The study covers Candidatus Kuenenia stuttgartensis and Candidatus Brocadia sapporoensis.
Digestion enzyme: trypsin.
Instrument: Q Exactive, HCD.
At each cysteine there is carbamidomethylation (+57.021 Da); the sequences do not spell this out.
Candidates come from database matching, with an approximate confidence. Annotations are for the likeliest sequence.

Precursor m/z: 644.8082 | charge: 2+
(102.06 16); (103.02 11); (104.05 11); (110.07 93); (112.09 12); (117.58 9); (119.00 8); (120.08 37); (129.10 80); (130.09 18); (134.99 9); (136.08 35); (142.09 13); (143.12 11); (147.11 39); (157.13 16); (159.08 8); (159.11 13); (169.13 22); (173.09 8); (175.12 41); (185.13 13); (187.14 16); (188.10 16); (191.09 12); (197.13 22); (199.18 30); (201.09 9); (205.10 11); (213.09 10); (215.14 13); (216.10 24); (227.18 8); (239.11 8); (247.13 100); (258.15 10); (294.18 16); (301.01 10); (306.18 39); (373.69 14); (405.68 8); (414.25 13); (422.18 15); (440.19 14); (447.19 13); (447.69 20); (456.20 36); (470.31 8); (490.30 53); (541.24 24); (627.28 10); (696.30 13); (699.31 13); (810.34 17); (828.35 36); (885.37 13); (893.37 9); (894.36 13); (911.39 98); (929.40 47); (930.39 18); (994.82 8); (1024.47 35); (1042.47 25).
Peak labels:
247.13 → y2 +LD
216.10 → b2 +NT
440.19 → b4 +SH
541.24 → b5 +T
699.31 → b7 +GT
828.35 → b8 +E
929.40 → b9 +T
422.18 → b4-H2O
810.34 → b8-H2O
405.68 → b8-H2O++
911.39 → b9-H2O
456.20 → b9-H2O++
1024.47 → b10-H2O
188.10 → a2
159.08 → int. TG
187.14 → int. TL-CO
197.13 → int. TL-H2O
199.18 → int. LL-CO
215.14 → int. TL
227.18 → int. LL
239.11 → int. HT
102.06 → imm(E)
110.07 → imm(H)
Potential peptides:
1) NTSHTGTETLLD (confidence 99%)
Modified residues: none | Molecular formula: C52H85N15O23 | Calculated mass: 1287.5943 Da | Bonds covered: 7 of 11 | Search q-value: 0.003 | Measured neutral mass: 1287.602 Da | Cleavage: one end was not made by the enzyme | Stretches of unproven order: N1-T2, S3-H4, G6-T7, L11-D12